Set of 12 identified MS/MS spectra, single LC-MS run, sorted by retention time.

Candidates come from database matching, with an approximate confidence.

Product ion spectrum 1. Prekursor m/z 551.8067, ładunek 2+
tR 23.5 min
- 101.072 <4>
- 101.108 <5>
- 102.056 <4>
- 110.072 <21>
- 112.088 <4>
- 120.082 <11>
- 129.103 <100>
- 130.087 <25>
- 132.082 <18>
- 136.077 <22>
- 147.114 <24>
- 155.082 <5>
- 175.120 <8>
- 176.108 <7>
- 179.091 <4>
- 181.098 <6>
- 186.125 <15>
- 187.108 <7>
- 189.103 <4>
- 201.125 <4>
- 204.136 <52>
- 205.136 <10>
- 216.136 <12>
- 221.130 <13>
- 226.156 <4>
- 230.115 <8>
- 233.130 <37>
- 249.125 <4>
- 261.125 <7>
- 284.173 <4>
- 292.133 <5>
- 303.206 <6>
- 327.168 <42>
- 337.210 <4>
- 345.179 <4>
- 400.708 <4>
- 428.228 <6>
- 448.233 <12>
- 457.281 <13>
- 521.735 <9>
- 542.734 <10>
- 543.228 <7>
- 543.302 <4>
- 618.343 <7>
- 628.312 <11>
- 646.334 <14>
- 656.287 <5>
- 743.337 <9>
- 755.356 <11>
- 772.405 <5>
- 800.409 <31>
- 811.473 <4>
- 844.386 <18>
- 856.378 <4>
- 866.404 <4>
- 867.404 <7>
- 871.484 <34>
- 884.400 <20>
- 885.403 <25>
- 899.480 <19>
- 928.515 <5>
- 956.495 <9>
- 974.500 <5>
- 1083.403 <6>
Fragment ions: imm(Q) 101.072; imm(K) 101.108; imm(R-17) 112.088; y1-18 129.103; y1-17 130.087; imm(Y) 136.077; y1 147.114; y2-18 186.125; y2-17 187.108; y2 204.136; y2 iso1 205.136; b2 292.133; y3 303.206; b7(2+) 400.708; b3 448.233; y5 457.281; a5 618.343; b5 646.334; b7 800.409; a8 871.484; b8 899.480; b9 956.495
Proposed peptides:
- YQRPTPGVGK 99%
Matched intensity: 51%

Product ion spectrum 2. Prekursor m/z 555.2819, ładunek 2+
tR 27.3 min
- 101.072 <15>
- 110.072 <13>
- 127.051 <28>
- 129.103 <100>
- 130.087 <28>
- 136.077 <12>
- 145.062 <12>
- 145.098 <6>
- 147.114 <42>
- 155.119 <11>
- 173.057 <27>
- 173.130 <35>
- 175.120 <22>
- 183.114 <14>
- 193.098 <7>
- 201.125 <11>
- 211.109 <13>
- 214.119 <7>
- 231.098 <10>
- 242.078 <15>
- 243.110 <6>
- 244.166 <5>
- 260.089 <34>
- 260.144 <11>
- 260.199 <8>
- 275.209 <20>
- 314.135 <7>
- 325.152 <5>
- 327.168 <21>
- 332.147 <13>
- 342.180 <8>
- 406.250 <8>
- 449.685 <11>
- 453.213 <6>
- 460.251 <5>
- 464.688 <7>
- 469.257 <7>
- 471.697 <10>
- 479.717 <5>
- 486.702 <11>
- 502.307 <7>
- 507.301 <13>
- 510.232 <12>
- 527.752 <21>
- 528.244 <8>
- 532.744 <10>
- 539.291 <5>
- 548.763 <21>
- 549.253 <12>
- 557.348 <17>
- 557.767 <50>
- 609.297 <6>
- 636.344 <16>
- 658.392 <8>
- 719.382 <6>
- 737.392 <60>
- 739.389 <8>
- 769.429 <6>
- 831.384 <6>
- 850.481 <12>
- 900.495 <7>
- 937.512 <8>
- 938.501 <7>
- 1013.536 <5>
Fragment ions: y1-18 129.103; y1-17 130.087; a2 145.062; y1 147.114; b2 173.057; b3-18 242.078; b3 260.089; y2 275.209; internal-TET-18 314.135; internal-TET 332.147; y3 406.250; y8-18(2+) 460.251; y8(2+) 469.257; y4 507.301; y5 636.344; y6-18 719.382; y6 737.392; y7 850.481; y8 937.512
Proposed peptides:
- GDSLTETMKK 99%
Matched intensity: 45%

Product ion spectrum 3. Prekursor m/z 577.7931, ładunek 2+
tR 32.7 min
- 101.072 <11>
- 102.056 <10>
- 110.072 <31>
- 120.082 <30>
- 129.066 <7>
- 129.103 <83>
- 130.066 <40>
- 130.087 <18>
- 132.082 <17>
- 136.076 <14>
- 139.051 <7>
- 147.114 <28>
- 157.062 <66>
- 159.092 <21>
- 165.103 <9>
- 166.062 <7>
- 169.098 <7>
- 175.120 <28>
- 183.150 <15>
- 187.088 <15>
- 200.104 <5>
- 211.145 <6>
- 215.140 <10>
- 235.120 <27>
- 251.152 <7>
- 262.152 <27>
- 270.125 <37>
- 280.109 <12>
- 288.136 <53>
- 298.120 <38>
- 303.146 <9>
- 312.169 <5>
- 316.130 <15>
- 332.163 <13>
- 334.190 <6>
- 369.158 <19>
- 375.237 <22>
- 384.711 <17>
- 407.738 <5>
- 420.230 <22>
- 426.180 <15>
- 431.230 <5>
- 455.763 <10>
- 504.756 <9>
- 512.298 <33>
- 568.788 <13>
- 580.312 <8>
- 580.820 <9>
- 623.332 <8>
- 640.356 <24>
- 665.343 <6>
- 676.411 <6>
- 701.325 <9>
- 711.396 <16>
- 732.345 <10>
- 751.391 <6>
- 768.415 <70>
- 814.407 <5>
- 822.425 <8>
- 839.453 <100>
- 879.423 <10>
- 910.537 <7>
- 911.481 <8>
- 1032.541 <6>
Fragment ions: imm(Q) 101.072; a1 102.056; imm(H) 110.072; internal-AG 129.066; imm(W) 159.092; y1 175.120; internal-AQ 200.104; internal-HL 251.152; y2 262.152; a2 288.136; b2-18 298.120; y5-17(2+) 312.169; b2 316.130; b3-18 369.158; y3 375.237; y7(2+) 384.711; y8(2+) 420.230; b4-18 426.180; y9-17(2+) 504.756; y4 512.298; precursor-18(2+) 568.788; y5-17 623.332; y5 640.356; y6 711.396; y7-17 751.391; y7 768.415; y8-17 822.425; y8 839.453
Proposed peptides:
- EWAGAQHLSR 99%
Matched intensity: 52%

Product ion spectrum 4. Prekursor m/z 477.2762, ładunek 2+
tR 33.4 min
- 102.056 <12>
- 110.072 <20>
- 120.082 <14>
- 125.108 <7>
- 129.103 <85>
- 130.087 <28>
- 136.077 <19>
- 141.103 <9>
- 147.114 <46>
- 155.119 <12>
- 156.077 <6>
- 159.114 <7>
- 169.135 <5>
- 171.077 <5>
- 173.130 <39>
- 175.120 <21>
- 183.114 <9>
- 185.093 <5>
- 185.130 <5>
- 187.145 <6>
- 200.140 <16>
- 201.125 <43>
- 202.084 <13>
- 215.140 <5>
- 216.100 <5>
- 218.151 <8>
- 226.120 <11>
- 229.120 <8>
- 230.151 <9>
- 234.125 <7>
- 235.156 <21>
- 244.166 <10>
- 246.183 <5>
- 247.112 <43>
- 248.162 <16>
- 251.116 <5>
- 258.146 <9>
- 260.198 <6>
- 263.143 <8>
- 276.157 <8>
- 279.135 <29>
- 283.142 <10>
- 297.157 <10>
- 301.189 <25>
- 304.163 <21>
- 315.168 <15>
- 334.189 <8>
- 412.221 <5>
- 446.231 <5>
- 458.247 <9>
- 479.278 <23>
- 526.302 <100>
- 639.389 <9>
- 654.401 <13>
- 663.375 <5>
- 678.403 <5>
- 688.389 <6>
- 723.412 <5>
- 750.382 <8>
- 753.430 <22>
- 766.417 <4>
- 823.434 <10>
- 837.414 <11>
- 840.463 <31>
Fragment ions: y1-18 129.103; y1-17 130.087; y1 147.114; a2 173.130; b2-18 183.114; b2 201.125; y2 244.166; internal-PQG 283.142; b3-18 297.157; y3 301.189; b3 315.168; y4-17 412.221; y5 526.302; y6 639.389; y7 753.430; y8-17 823.434; y8 840.463
Proposed peptides:
- LSNIPQGPK 99%
Matched intensity: 49%

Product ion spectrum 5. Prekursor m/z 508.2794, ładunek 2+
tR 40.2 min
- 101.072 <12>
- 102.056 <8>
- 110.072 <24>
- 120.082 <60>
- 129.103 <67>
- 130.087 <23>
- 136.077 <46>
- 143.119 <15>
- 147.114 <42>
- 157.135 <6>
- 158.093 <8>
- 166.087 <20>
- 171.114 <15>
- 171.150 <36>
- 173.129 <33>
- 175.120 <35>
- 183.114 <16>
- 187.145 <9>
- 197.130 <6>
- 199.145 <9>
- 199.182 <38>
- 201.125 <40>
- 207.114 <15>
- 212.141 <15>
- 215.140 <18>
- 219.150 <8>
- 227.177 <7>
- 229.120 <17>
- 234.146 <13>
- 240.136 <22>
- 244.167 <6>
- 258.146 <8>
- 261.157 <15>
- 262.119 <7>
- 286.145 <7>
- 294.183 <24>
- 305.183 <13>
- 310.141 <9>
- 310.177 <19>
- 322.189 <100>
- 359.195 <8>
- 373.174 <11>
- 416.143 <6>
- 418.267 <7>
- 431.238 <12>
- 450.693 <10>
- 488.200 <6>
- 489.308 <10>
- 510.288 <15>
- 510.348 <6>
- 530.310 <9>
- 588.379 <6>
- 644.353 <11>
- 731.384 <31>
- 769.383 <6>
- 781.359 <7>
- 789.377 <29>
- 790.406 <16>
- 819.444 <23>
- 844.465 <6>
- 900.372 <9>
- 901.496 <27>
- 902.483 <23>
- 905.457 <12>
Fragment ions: imm(E) 102.056; y1-18 129.103; y1-17 130.087; y1 147.114; a2 199.182; b2 227.177; y2 261.157; y7 789.377
Proposed peptides:
- ILGDENINK 90%
Matched intensity: 19%

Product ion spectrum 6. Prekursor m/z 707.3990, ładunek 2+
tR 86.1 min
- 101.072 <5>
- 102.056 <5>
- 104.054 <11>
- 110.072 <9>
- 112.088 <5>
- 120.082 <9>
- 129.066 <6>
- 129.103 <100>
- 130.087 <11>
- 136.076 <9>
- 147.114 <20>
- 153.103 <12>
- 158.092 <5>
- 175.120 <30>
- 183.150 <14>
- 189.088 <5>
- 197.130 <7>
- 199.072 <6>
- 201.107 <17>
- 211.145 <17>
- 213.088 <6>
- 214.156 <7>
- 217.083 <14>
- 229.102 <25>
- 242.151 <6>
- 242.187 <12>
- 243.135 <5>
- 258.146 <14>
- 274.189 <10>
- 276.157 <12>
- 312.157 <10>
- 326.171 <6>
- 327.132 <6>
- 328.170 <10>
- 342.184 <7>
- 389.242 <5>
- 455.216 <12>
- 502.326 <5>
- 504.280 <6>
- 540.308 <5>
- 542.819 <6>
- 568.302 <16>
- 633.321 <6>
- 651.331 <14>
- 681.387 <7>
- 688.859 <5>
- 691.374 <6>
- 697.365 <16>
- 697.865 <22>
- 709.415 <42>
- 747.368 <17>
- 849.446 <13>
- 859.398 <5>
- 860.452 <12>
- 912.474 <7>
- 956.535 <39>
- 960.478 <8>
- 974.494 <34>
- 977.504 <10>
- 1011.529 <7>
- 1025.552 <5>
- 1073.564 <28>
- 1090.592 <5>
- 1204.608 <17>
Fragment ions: imm(E) 102.056; y1-18 129.103; y1-17 130.087; y1 147.114; a2 189.088; b2-18 199.072; b2 217.083; y2-18 258.146; y2 276.157; b3-18 312.157; y3 389.242; y4 502.326; b9-18(2+) 504.280; y9(2+) 542.819; b8 912.474; y8 956.535; b9 1025.552
Proposed peptides:
- DTLKPDLELIEK 99%
Matched intensity: 32%
Apparently also in the isolation window: LPMVNLNETEVR [z=2] - y1 175.120; b2 211.145; y2 274.189; b3 342.184; y5 633.321; y6 747.368; y7 860.452; y8 974.494; y9 1073.564; y10 1204.608

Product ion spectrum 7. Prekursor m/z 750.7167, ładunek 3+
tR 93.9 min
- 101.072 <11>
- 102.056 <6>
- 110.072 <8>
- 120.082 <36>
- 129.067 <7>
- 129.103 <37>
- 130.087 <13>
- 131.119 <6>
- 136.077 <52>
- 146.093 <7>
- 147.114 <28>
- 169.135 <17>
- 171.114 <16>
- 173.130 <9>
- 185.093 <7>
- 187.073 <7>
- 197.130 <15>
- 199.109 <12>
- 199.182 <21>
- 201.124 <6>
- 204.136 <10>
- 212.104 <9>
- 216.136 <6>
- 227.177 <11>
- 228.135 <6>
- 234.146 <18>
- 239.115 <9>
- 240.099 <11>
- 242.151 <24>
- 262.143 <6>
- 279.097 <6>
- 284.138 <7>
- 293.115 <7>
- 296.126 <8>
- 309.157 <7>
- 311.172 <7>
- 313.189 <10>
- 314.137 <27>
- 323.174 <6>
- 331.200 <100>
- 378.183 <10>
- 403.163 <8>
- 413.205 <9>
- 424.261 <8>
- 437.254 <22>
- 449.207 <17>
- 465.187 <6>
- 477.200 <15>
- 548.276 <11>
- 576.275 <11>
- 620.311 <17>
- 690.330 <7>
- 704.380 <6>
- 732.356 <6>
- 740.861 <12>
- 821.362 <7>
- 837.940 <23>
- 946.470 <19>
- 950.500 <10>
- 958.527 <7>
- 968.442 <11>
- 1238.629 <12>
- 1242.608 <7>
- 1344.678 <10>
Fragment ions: imm(F) 120.082; y1-18 129.103; y1-17 130.087; imm(Y) 136.077; y1 147.114; a2 169.135; internal-PT-28 171.114; internal-PS 185.093; b2 197.130; internal-PT 199.109; internal-PN 212.104; y2-18 216.136; y2 234.146; internal-DY 279.097; internal-PTD-18 296.126; internal-PPN 309.157; y3-18 313.189; internal-PTD 314.137; y3 331.200; b4 413.205; internal-PPNK 437.254; internal-PTDY 477.200; a5 548.276; b5 576.275; y14(2+) 837.940; y10 1238.629
Proposed peptides:
- VPTDYPPNKPWTYNFVPSK 90%
Matched intensity: 60%

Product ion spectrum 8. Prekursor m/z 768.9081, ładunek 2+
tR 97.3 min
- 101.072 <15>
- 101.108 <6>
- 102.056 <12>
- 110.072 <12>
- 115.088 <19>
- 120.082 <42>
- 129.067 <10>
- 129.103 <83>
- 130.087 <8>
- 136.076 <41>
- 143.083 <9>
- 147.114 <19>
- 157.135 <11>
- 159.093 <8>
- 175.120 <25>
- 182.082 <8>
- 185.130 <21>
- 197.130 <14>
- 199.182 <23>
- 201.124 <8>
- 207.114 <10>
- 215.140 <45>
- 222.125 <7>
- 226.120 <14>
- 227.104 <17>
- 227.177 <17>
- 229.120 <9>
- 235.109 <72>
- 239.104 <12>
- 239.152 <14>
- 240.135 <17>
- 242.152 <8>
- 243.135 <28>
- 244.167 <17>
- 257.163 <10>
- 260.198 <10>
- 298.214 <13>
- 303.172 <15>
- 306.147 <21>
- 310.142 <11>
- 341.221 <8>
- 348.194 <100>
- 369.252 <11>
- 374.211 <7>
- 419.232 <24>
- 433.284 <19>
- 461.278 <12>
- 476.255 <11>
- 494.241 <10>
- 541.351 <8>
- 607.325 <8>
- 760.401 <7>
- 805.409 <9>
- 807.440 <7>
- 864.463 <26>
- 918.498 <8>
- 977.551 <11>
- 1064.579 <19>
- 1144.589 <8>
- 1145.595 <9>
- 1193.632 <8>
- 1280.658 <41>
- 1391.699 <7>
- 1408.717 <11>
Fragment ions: imm(Q) 101.072; a1 101.108; imm(E) 102.056; imm(F) 120.082; y1 175.120; b2-18 239.152; b2-17 240.135; b2 257.163; internal-SIIF 461.278; y4 494.241; y5 607.325; precursor-17(2+) 760.401; y7 807.440; y8 864.463; y9 977.551; y10 1064.579; y11 1193.632; y12 1280.658; y13-17 1391.699; y13 1408.717
Proposed peptides:
- KQSESLGSIIFGDR 99%
Matched intensity: 27%

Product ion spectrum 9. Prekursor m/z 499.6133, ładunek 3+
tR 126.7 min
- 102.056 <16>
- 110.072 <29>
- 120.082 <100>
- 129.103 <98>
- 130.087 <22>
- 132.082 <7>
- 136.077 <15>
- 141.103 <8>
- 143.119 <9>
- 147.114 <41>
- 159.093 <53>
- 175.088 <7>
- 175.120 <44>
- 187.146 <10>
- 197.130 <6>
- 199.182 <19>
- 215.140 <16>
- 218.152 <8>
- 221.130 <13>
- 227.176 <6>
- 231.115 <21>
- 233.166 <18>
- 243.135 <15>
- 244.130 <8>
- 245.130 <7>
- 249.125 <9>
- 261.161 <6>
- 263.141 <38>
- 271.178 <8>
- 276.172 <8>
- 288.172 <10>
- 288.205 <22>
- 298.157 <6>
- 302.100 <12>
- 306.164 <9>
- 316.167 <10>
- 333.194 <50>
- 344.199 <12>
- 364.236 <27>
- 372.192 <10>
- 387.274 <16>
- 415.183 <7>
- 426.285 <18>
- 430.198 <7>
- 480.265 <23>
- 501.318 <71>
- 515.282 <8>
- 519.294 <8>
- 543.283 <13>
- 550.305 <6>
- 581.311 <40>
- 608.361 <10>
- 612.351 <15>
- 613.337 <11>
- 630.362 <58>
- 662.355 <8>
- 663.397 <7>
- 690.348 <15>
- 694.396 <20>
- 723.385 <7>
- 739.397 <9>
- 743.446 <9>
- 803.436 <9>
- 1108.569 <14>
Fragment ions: imm(E) 102.056; imm(F) 120.082; y1-18 129.103; y1-17 130.087; y1 147.114; imm(W) 159.093; a2 233.166; b4-17(2+) 244.130; b2 261.161; internal-DEG 302.100; y2-17 316.167; y2 333.194; internal-DEGL 415.183; internal-KDEG 430.198; y3 480.265; y4 581.311; a6 662.355; b6 690.348; y5 694.396; b7 803.436; y9 1108.569
Proposed peptides:
- IFKDEGLLTFWK 99%
Matched intensity: 46%

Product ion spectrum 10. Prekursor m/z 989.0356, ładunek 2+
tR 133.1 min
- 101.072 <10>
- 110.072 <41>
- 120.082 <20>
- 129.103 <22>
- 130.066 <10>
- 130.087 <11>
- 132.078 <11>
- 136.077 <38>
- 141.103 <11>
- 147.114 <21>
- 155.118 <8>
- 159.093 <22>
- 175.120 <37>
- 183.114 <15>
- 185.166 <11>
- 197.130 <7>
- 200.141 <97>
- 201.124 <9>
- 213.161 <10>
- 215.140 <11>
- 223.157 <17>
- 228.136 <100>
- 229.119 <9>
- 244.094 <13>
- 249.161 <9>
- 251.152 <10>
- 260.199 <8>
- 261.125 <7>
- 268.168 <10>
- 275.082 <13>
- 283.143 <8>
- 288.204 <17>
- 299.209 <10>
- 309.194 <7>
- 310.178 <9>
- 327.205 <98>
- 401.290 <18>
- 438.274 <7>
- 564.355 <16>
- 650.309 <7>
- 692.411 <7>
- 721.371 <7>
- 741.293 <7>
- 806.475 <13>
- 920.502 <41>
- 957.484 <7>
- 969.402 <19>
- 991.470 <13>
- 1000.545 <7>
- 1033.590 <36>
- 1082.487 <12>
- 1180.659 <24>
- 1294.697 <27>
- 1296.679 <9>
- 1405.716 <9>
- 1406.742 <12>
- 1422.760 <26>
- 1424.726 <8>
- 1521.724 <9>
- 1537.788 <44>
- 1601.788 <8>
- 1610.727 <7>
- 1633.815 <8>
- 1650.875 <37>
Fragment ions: imm(Q) 101.072; imm(F) 120.082; imm(Y) 136.077; y1 175.120; internal-LV-28 185.166; a2 200.141; internal-ID-28 201.124; internal-LV 213.161; b2 228.136; internal-ID 229.119; internal-DQ 244.094; y2 288.204; a3 299.209; b3-18 309.194; b3-17 310.178; b3 327.205; y3 401.290; y4 564.355; y5 692.411; y7 920.502; y8 1033.590; y9 1180.659; y10 1294.697; y11 1422.760; y12 1537.788; y13 1650.875
Proposed peptides:
- NLVIDQNFINNQYLLR 99%
Matched intensity: 64%

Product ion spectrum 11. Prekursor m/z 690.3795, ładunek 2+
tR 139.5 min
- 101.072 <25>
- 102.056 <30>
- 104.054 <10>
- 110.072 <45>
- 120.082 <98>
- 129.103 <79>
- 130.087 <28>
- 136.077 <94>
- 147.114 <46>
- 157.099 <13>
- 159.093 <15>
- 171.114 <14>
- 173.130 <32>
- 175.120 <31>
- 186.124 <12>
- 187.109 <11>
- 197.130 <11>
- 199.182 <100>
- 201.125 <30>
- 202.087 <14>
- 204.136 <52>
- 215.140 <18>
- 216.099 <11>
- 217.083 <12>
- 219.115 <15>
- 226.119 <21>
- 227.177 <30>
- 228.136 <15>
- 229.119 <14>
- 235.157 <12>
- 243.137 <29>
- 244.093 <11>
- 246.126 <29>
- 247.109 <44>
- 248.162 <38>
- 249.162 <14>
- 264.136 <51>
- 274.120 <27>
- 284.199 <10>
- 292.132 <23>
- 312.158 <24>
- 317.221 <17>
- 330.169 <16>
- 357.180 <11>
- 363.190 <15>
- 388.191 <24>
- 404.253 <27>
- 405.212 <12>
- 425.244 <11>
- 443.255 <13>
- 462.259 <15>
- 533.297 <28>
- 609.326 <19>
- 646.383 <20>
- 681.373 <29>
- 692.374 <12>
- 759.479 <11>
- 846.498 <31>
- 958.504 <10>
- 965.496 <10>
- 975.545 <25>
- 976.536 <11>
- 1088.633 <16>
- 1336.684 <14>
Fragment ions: a1 101.072; imm(E) 102.056; y1-18 129.103; y1-17 130.087; imm(Y) 136.077; y1 147.114; y2-18 186.124; y2-17 187.109; y2 204.136; a2 264.136; b2-18 274.120; b2 292.132; internal-LES-18 312.158; y3 317.221; internal-LES 330.169; b3-17 388.191; y4 404.253; internal-LESL 443.255; y5 533.297; y6 646.383; precursor-18(2+) 681.373; y8 846.498; b8-18 958.504; y9 975.545; y10 1088.633
Proposed peptides:
- QYLESLIESIGK 99%
Matched intensity: 46%

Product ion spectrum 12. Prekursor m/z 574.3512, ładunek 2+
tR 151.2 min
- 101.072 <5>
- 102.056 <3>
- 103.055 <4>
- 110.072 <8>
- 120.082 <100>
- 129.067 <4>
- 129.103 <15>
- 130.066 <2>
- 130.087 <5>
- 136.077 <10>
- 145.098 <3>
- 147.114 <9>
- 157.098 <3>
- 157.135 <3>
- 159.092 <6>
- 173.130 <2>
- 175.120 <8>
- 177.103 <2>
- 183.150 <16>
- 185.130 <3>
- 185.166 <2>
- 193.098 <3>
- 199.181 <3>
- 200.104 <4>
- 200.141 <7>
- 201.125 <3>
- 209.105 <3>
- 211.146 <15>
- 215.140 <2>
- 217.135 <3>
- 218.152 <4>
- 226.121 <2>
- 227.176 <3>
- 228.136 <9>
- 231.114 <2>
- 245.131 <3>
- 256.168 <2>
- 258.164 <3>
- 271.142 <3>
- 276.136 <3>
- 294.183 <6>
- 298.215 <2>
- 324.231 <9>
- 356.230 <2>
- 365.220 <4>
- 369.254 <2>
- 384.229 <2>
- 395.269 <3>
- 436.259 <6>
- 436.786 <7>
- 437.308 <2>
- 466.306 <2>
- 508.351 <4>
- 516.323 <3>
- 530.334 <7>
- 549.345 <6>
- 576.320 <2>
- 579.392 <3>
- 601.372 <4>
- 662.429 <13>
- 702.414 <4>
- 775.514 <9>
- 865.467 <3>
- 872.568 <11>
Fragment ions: a2 101.072; imm(F) 120.082; b2 129.067; y1-18 129.103; y1-17 130.087; y1 147.114; internal-IA-28 157.135; internal-PL-28 183.150; internal-IA 185.130; internal-LL-28 199.181; internal-PL 211.146; internal-FP-28 217.135; internal-LL 227.176; internal-FP 245.131; internal-IAA 256.168; b3 276.136; y2 294.183; internal-LIA 298.215; internal-PLL 324.231; y3 365.220; internal-LIAA 369.254; y4 436.259; y8(2+) 436.786; internal-PLLIA 508.351; y5 549.345; internal-PLLIAA 579.392; y6 662.429; y7 775.514; y8 872.568
Proposed peptides:
- GAFPLLIAAFK 99%
Matched intensity: 67%

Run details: The sample analysed here came from Candida albicans. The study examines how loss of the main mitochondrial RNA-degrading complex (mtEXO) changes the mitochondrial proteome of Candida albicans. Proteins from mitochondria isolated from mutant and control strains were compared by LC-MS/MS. Isolated mitochondria; filter-aided sample preparation with trypsin digestion on 30 kDa spin filters; LC-MS/MS on an LTQ Orbitrap Elite. The sample: material: isolated mitochondria; extract: FASP trypsin digest. The proteins were cleaved with trypsin. Fragmentation by HCD; spectra measured on LTQ Orbitrap Elite.